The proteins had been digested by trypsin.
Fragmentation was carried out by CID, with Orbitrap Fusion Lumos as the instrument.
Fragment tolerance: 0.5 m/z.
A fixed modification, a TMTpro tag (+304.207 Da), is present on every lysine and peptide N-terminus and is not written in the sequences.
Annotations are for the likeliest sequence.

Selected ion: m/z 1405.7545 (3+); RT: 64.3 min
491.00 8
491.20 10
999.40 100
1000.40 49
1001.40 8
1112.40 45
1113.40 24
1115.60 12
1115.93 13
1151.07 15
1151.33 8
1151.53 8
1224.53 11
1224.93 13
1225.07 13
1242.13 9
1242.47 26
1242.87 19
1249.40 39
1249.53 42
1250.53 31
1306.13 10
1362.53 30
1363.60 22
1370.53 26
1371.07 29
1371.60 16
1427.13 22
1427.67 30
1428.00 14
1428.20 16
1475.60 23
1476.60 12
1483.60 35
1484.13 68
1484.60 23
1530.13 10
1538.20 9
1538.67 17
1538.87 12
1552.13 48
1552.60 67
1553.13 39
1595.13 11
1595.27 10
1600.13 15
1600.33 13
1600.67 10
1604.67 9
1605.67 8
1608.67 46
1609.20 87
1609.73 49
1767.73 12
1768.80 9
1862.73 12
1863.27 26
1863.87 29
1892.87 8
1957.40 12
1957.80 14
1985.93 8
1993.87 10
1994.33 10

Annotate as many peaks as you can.
y8	999.40
y9	1112.40
y10	1249.53
y11	1362.53
y12	1475.60
y13	1604.67
y14	1767.73
y16	1985.93
y20 2+	1242.87
y25 2+	1863.27
y25 3+	1242.47
b2	491.20
b11 2+	1115.93
b12 2+	1151.07
b13 2+	1224.93
b14 2+	1306.13
b15 2+	1371.07
b16 2+	1427.67
b17 2+	1484.13
b18 2+	1552.60
b19 2+	1609.20
b24 2+	1892.87
b25 2+	1957.40
b19-NH3 2+ or b19-H2O 2+	1600.33
y8 isotope	1000.40
y9 isotope	1113.40
y10 isotope	1250.53
y11 isotope	1363.60
y12 isotope	1476.60
y13 isotope	1605.67
y14 isotope	1768.80

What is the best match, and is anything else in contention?
ADNKFNKEQQNAFYEILHLPNLNEEQR
Match confidence: 0.99

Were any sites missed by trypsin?
2 missed, following K4 and K7.

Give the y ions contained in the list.
y8, y9, y10, y11, y12, y13, y14, y16, y20 and y25.

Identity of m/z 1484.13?
That peak, m/z 1484.13, is b17 2+: the first 17 residues (ADNKFNKEQQNAFYEIL), charge 2+.